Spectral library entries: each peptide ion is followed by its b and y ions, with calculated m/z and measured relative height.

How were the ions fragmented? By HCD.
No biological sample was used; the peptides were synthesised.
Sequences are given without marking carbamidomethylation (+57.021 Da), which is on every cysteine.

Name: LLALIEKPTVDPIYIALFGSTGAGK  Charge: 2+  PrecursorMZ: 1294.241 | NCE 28
298.21  464 [b3]
332.19  170 [y4]
411.30  531 [b4]
524.38  512 [b5]
577.29  249 [y7]
653.42  490 [b6]
724.36  215 [y8]
781.52  500 [b7]
837.45  171 [y9]
968.03  247 [y19++]
1184.63  224 [y12]
1193.71  468 [b11]
1394.77  693 [y14]
1509.79  323 [y15]
1806.96  1000 [y18]

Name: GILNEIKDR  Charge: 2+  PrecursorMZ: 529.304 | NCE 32
171.11  322 [b2]
175.12  256 [y1]
284.20  122 [b3]
290.15  114 [y2]
330.69  20 [y5++]
387.71  351 [y6++]
398.24  30 [b4]
418.24  225 [y3]
444.25  1000 [y7++]
500.79  91 [y8++]
527.28  56 [b5]
531.32  362 [y4]
640.37  8 [b6]
660.37  340 [y5]
774.41  874 [y6]
883.49  47 [b8]
887.49  601 [y7]

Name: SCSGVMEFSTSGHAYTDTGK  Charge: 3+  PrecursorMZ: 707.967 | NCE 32
147.11  195 [y1]
204.13  298 [y2]
248.07  1000 [b2]
305.18  712 [y3]
335.10  141 [b3]
392.12  100 [b4]
420.21  175 [y4]
446.71  60 [y8++]
475.22  43 [y9++]
491.19  91 [b5]
518.74  62 [y10++]
521.26  318 [y5]
569.26  134 [y11++]
612.78  247 [y12++]
684.32  417 [y6]
686.31  555 [y13++]
750.83  344 [y14++]
755.36  482 [y7]
816.35  678 [y15++]
865.89  114 [y16++]
892.42  216 [y8]
894.40  181 [y17++]
937.91  267 [y18++]
949.44  549 [y9]
1036.47  428 [y10]
1137.52  384 [y11]
1224.55  591 [y12]
1371.62  447 [y13]
1500.66  209 [y14]
1631.70  73 [y15]

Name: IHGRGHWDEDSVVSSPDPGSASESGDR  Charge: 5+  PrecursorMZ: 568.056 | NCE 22
175.12  40 [y1]
217.60  38 [y4++]
251.15  22 [b2]
282.12  16 [y5++]
290.15  14 [y2]
325.64  127 [y6++]
347.17  196 [y3]
361.16  50 [y7++]
401.85  12 [b10+++]
404.68  19 [y8++]
430.86  63 [b11+++]
434.20  513 [y4]
463.88  35 [b12+++]
480.23  17 [b8++]
481.71  360 [y10++]
496.90  68 [b13+++]
525.91  94 [b14+++]
539.23  39 [y11++]
544.75  26 [b9++]
563.24  274 [y5]
587.28  20 [b16+++]
587.75  803 [y12++]
602.27  83 [b10++]
625.62  17 [b17+++]
631.27  182 [y13++]
645.78  601 [b11++]
650.27  343 [y6]
657.97  16 [b18+++]
674.78  206 [y14++]
676.98  65 [b19+++]
695.32  1000 [b12++]
705.99  66 [b20+++]
721.31  70 [y7]
724.32  109 [y15++]
729.67  18 [b21+++]
744.85  296 [b13++]
758.68  31 [b22+++]
788.37  83 [b14++]
808.34  26 [y8]
831.88  67 [b15++]
865.36  23 [y9]
937.92  142 [b17++]
962.42  130 [y10]
1077.44  14 [y11]
1174.50  15 [y12]

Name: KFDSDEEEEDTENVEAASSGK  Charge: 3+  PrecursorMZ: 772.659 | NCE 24
147.11  41 [y1]
204.13  47 [y2]
225.12  19 [y5++]
291.17  105 [y3]
374.70  25 [y8++]
378.20  225 [y4]
431.72  26 [y9++]
449.24  191 [y5]
478.23  66 [b4]
490.70  25 [b8++]
496.24  19 [y10++]
520.27  418 [y6]
546.76  32 [y11++]
555.22  23 [b9++]
593.26  95 [b5]
612.73  75 [b10++]
649.32  1000 [y7]
663.25  144 [b11++]
668.80  19 [y13++]
722.30  83 [b6]
727.78  67 [b12++]
748.38  308 [y8]
784.80  162 [b13++]
834.33  200 [b14++]
851.34  143 [b7]
862.43  448 [y9]
980.38  158 [b8]
991.47  137 [y10]
1092.52  38 [y11]
1109.43  130 [b9]
1207.54  52 [y12]
1224.45  158 [b10]
1325.50  58 [b11]
1454.54  65 [b12]
1568.59  49 [b13]

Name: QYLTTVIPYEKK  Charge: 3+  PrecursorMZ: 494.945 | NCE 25
147.11  12 [y1]
275.21  59 [y2]
284.16  21 [y4++]
292.13  20 [b2]
332.69  478 [y5++]
389.23  89 [y6++]
404.25  26 [y3]
438.76  20 [y7++]
489.29  172 [y8++]
506.26  14 [b4]
539.81  212 [y9++]
567.31  82 [y4]
596.35  134 [y10++]
607.31  20 [b5]
664.37  1000 [y5]
677.88  16 [y11++]
706.38  117 [b6]
777.45  115 [y6]